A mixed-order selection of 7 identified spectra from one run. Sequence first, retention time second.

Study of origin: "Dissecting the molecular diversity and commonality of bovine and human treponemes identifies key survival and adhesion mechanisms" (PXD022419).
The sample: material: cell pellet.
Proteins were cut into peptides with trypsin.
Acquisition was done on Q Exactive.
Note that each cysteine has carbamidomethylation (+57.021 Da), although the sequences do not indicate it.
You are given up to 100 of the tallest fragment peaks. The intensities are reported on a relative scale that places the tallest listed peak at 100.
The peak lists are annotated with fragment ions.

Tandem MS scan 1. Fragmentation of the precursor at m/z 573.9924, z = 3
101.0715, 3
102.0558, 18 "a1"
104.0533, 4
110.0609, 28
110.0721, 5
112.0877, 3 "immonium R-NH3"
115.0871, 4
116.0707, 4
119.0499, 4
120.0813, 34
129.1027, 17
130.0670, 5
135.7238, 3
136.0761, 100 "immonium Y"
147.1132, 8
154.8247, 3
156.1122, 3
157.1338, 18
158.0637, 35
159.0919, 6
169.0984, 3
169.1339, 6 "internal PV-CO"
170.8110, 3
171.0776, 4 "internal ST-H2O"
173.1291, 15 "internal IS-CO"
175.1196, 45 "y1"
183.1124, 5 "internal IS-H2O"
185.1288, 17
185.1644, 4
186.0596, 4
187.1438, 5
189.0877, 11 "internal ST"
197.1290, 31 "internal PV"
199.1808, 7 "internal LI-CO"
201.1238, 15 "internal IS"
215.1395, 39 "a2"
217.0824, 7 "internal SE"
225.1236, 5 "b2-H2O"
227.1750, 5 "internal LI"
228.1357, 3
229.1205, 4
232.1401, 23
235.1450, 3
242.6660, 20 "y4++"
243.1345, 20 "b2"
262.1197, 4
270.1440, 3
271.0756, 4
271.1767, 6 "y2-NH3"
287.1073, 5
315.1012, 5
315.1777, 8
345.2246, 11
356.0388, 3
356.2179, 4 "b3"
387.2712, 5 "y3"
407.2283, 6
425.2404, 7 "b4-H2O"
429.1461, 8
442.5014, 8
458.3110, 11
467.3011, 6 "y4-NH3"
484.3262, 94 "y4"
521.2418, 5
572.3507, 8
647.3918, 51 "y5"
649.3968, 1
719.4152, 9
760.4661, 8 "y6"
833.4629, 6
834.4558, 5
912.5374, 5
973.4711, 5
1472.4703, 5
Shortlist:
1. ELISISESTLYPVLR (prob. 99%)
Recorded at 68.8 min

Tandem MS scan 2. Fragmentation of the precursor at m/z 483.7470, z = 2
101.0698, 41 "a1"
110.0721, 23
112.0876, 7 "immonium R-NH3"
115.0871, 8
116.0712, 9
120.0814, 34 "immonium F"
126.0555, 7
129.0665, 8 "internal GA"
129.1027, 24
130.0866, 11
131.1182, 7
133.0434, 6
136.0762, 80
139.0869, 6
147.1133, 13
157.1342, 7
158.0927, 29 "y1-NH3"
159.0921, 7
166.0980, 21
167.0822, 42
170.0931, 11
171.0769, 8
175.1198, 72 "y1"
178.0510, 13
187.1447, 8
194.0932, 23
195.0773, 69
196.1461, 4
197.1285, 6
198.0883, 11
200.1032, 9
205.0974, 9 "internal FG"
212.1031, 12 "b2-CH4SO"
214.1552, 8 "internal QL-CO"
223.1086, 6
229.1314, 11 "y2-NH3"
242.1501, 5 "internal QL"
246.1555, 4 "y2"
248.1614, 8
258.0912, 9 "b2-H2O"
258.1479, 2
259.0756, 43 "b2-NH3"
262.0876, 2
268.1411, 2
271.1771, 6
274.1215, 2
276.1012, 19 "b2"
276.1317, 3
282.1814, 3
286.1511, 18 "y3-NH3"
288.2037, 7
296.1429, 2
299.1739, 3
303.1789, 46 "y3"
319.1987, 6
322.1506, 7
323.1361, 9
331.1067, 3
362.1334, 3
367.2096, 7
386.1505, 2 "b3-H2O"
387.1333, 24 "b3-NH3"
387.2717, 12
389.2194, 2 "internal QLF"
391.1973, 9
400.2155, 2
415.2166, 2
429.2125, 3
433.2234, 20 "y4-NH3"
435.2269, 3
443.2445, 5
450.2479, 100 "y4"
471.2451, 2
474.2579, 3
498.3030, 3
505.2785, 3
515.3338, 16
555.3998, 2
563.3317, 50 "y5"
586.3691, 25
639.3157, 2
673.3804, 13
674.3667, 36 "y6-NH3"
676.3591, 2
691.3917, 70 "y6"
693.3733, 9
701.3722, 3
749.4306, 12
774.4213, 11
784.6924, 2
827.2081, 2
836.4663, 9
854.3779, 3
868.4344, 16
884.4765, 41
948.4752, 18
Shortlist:
1. QM[Oxidation]QLFGAR (prob. 99%)
Probable co-eluting peptide: QSYAQVLR (2+), giving y2 288.2037, y3 387.2717, y4 515.3338, y5 586.3691, y6 749.4306, y7 836.4663
Recorded at 32.6 min

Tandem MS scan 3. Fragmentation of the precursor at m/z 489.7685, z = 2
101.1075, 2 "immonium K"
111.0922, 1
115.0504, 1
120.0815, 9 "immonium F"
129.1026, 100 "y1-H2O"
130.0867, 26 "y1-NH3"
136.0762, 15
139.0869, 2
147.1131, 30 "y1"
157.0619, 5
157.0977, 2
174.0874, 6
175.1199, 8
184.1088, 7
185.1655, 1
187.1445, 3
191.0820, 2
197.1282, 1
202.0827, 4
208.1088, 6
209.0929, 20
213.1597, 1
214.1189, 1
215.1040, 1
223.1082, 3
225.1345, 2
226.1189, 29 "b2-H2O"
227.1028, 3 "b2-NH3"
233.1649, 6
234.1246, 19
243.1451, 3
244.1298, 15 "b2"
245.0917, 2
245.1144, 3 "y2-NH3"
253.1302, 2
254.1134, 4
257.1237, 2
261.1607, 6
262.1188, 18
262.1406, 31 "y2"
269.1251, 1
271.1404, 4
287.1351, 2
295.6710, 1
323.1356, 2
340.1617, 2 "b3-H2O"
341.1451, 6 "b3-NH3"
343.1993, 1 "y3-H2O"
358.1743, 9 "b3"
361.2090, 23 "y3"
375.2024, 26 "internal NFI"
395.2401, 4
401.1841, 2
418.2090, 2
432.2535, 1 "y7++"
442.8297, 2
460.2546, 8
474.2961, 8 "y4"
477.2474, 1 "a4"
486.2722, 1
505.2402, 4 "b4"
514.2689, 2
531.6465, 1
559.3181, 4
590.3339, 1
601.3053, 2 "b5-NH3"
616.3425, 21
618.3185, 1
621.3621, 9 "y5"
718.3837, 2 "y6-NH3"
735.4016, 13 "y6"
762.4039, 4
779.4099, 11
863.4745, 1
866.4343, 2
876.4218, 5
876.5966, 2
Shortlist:
1. DKNFIVDK (prob. 99%)
Probable co-eluting peptide: NSYGVGVER (2+), giving y1 175.1199, b2 202.0827, y4 460.2546, y5 559.3181, y6 616.3425, y7 779.4099, y8 866.4343
Recorded at 27.1 min

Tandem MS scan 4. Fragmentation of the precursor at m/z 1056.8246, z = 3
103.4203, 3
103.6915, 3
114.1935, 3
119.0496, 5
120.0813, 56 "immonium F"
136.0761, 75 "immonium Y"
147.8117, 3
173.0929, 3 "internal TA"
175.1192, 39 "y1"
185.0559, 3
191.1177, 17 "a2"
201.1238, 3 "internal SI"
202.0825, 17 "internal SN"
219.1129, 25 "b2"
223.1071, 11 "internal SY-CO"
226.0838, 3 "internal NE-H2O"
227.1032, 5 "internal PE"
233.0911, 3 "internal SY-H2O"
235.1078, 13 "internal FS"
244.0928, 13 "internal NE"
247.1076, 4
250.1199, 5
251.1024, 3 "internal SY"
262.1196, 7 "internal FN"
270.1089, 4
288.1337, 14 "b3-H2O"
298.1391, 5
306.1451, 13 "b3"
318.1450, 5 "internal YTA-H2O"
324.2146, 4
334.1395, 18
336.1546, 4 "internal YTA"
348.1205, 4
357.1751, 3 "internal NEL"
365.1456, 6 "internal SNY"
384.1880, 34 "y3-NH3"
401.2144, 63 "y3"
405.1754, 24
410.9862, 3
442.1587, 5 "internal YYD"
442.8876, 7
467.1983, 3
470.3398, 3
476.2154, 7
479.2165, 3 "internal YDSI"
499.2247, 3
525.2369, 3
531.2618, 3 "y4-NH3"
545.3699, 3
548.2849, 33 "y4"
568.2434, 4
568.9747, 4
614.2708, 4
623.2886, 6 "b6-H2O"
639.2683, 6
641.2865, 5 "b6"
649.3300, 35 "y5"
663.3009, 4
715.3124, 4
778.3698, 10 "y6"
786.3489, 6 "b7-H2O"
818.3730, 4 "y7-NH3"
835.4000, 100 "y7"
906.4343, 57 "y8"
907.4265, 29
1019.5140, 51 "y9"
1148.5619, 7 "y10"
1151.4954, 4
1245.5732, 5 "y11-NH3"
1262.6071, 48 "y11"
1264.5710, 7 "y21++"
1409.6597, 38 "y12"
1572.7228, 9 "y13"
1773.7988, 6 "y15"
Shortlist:
1. AFSYTAYYDSIISNYFNELAGETFPER (prob. 99%)
Recorded at 94.2 min

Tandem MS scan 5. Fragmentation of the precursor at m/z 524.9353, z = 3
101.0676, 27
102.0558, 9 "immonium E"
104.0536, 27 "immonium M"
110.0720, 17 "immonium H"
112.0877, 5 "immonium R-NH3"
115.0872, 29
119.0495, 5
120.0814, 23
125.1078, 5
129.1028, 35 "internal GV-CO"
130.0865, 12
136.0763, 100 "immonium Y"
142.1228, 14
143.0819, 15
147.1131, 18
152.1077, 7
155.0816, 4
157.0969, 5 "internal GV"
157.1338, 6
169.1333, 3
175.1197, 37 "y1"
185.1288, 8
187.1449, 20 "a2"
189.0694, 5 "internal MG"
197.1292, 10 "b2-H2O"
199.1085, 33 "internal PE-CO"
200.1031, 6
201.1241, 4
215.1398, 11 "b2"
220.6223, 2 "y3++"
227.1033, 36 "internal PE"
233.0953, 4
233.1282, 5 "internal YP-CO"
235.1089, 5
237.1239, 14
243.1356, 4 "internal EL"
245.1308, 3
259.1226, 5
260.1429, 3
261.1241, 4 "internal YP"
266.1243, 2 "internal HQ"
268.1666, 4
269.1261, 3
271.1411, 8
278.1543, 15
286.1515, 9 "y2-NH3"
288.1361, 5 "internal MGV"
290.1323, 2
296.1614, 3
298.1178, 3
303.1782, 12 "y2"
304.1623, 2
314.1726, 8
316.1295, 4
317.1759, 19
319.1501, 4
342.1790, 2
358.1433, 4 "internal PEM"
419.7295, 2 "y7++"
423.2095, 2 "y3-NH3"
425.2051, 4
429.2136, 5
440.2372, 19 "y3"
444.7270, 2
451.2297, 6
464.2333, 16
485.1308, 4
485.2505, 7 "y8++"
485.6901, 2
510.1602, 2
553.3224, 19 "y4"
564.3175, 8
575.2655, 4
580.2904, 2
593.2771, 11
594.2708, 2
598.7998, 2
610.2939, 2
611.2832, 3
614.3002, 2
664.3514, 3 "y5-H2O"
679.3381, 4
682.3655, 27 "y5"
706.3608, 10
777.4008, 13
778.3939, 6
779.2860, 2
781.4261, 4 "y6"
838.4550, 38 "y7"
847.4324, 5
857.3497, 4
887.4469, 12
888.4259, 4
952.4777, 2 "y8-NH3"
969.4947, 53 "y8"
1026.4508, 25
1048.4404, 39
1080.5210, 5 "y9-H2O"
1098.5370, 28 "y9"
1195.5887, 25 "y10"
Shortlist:
1. LTYPEMGVELHQR (prob. 99%)
Probable co-eluting peptide: AAQAIEWMK (2+), giving b2 143.0819, y1 147.1131, b3 271.1411, y2 278.1543, b4 342.1790, y3 464.2333, y4 593.2771, y5 706.3608, y6 777.4008
Recorded at 44.1 min

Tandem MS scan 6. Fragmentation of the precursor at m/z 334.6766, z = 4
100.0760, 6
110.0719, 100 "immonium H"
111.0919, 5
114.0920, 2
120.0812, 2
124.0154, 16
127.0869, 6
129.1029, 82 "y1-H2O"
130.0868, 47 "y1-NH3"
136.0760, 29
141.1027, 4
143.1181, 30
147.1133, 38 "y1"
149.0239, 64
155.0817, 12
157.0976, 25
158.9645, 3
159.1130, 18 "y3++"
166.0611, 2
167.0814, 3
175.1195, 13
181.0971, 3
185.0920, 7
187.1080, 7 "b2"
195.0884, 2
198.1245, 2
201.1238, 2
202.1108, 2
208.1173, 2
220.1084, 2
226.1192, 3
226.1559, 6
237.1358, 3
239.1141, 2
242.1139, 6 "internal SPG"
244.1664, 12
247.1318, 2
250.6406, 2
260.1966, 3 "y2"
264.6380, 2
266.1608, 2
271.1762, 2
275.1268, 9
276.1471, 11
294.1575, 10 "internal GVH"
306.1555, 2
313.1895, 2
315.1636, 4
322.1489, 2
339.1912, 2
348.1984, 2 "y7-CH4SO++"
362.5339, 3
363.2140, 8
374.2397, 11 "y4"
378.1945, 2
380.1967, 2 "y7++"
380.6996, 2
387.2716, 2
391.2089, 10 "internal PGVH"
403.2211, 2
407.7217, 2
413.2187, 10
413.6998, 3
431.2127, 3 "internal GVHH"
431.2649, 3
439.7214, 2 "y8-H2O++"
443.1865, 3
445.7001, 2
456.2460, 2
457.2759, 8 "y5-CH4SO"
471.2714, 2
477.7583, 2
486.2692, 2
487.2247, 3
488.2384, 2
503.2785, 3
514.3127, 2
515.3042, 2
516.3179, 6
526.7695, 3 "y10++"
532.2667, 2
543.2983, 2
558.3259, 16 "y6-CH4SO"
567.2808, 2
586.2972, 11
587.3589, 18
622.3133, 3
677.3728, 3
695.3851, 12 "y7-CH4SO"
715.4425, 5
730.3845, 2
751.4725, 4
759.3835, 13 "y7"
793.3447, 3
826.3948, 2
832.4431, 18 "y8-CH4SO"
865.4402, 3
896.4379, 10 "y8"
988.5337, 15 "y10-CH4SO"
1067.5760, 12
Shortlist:
1. VSPGVHHTM[Oxidation]GGIK (prob. 99%)
Recorded at 18.4 min

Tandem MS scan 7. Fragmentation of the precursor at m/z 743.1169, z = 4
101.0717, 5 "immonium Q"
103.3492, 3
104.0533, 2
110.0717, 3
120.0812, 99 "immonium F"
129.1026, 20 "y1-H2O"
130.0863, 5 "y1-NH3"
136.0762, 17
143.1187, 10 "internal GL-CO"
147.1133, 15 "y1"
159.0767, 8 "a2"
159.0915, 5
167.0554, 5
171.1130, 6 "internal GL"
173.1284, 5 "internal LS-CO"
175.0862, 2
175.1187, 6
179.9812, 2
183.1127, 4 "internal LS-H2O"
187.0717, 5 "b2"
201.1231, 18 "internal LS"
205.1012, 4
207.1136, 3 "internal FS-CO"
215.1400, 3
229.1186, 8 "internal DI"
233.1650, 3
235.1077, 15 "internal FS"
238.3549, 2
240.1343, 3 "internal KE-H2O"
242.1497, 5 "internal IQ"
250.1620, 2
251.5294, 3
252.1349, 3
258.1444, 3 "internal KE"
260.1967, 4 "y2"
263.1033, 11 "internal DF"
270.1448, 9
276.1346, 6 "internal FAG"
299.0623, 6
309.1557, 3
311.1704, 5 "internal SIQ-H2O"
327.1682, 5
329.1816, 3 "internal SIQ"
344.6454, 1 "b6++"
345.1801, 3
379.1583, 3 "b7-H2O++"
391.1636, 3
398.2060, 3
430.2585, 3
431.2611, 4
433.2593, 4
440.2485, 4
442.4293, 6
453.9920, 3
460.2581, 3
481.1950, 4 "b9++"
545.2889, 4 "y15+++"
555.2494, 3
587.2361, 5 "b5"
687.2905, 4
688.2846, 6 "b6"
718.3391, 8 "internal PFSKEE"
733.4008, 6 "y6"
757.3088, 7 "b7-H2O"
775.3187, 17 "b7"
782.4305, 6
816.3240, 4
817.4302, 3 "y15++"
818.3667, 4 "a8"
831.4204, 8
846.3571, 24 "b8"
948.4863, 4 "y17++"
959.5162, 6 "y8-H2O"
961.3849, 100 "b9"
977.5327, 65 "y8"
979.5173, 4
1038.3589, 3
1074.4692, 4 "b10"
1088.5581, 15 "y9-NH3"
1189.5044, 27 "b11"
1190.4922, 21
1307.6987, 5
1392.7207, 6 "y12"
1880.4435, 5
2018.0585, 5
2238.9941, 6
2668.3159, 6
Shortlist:
1. DARDETSADIDFAGLSSIQPFSKEELK (prob. 99%)
Recorded at 64.1 min